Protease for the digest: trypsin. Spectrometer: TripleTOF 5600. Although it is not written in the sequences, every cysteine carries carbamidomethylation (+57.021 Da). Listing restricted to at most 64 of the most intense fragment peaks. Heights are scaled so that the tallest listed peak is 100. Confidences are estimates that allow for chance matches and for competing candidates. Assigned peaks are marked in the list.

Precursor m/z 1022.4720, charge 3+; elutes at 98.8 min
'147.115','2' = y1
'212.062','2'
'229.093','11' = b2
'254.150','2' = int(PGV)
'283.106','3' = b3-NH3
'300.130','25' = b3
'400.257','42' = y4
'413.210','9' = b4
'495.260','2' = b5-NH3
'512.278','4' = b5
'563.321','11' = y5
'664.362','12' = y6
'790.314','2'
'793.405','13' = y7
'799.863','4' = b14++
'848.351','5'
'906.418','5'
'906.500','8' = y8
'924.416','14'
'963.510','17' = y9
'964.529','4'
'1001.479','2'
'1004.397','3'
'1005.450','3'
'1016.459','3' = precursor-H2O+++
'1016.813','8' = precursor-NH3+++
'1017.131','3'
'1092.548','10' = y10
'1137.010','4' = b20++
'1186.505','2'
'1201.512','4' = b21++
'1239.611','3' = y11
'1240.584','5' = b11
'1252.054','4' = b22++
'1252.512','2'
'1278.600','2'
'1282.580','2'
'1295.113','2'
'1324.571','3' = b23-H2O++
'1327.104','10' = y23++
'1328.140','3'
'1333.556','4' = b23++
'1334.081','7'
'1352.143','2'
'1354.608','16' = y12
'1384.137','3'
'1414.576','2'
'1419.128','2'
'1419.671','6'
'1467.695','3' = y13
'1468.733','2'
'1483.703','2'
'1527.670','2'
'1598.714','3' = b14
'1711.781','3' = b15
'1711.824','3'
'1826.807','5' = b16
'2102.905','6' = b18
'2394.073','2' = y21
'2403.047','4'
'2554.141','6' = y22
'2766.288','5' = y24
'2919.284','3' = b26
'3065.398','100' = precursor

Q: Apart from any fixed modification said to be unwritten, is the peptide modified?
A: Modified: yes (oxidation on M17).

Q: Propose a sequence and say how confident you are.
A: NNAIVCNIGHFDNEIDM(+15.99)EGLETYPGVK (0.99)